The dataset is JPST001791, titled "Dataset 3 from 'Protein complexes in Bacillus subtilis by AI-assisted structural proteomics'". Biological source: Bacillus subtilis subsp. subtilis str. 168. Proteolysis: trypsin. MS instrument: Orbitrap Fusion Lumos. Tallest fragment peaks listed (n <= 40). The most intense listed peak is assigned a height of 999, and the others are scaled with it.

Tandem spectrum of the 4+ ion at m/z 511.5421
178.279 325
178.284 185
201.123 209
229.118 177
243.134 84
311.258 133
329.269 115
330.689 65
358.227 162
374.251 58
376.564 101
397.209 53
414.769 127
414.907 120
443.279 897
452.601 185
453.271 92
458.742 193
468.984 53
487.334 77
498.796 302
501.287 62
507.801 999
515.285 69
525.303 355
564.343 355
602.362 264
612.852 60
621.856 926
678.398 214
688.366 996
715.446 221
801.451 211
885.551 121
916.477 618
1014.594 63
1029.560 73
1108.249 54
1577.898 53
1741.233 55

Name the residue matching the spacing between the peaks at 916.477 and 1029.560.
Delta = 113.083; match: leucine or isoleucine (L/I) (residue mass 113.084).

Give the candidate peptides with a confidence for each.
KPIDAYLDIEGIIDIAKR [99%]

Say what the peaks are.
374.251 y3; 487.334 y4; 602.362 y5; 715.446 y6; 358.227 y6^2; 414.769 y7^2; 885.551 y8; 443.279 y8^2; 1014.594 y9; 507.801 y9^2; 564.343 y10^2; 376.564 y10^3; 621.856 y11^2; 414.907 y11^3; 678.398 y12^2; 452.601 y12^3; 525.303 b5; 688.366 b6; 801.451 b7; 916.477 b8; 458.742 b8^2; 1029.560 b9; 515.285 b9^2; 498.796 y9-18^2; 612.852 y11-18^2; 201.123 int ID-28; 229.118 int ID; 243.134 int IE; 397.209 int PIDA